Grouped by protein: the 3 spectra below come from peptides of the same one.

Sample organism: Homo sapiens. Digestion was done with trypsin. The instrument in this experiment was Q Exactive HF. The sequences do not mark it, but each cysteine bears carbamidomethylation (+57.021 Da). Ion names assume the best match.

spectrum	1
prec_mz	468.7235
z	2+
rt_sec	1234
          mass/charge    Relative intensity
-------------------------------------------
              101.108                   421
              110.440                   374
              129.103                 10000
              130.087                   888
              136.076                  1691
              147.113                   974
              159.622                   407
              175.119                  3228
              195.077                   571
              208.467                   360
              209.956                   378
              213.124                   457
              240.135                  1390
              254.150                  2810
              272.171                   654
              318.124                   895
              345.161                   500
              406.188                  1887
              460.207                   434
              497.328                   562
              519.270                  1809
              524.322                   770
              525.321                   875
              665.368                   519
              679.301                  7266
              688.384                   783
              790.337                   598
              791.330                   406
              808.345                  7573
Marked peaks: y1+ (175.12), y3+ (406.19), y4+ (519.27), y5+ (679.30), y6+ (808.35), y2-NH3+ (318.12), y6-H2O+ (790.34), b2-H2O+ (240.14), a1+ (101.11), prec-NH3++ (460.21), internal CLA (345.16)
Peptide: KECLACR
Certainty: firm, 99%

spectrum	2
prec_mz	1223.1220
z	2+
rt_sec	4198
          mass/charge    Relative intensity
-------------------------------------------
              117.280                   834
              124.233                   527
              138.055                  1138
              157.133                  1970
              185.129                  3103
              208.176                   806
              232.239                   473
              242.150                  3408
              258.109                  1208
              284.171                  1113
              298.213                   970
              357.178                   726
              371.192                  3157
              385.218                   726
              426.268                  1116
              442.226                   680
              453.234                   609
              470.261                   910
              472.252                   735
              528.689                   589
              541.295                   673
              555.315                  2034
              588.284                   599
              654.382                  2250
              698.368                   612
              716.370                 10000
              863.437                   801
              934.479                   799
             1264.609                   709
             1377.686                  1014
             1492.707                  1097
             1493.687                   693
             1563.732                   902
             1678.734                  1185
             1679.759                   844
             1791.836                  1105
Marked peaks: y2+ (284.17), y3+ (385.22), y4+ (472.25), y6+ (716.37), y7+ (863.44), y8+ (934.48), y11+ (1264.61), y12+ (1377.69), y13+ (1492.71), y14+ (1563.73), y16+ (1791.84), b2+ (185.13), b3+ (298.21), b4+ (426.27), b5+ (555.32), b6+ (654.38), y6-H2O+ (698.37), a2+ (157.13), internal LQ (242.15), internal QE (258.11), internal QEV (357.18), internal LQE (371.19), internal LQEV (470.26)
Peptide: AILQEVLDADLSNEAFPFSTHK
Certainty: firm, 99%

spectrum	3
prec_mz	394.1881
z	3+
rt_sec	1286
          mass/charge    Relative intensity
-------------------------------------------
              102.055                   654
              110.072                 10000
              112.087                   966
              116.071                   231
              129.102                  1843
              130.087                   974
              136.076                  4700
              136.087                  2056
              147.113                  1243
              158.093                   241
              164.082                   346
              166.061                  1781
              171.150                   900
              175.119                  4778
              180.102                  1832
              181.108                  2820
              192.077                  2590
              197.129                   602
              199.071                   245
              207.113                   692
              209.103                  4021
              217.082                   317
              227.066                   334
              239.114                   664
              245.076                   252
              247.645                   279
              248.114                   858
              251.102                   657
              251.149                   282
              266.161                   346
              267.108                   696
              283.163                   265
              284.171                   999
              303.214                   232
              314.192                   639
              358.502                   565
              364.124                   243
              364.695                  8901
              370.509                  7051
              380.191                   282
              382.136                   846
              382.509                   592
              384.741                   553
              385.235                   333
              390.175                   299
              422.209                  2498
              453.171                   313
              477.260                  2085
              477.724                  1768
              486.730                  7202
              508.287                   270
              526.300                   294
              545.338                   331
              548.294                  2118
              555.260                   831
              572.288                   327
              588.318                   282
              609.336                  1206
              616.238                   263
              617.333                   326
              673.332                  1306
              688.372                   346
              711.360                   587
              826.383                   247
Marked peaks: y1+ (175.12), y3++ (247.65), y4++ (283.16), y5++ (364.70), y6++ (422.21), y7++ (486.73), y8++ (555.26), y8+++ (370.51), b2+ (209.10), b4+ (453.17), b5+ (616.24), y1-NH3+ (158.09), y2-NH3+ (314.19), y3-NH3+ (477.26), y4-NH3+ (548.29), y5-NH3+ (711.36), y6-NH3+ (826.38), y7-H2O++ (477.72), a2+ (181.11), internal ED-CO (217.08), internal ED-H2O (227.07), internal HE-CO (239.11), internal ED (245.08), internal HE (267.11), internal HED-H2O (364.12), internal HED (382.14), imm(E) (102.06), imm(H) (110.07), imm(R-NH3) (112.09), imm(Y) (136.08)
Peptide: AHEDYAYRR
Certainty: firm, 99%

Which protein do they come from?
Sarcosine dehydrogenase, mitochondrial (SARDH, Q9UL12).

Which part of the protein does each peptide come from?
AHEDYAYRR (532-540), KECLACR (559-565), AILQEVLDADLSNEAFPFSTHK (692-713).

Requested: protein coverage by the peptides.
In residues: 38 of 918, or 4%.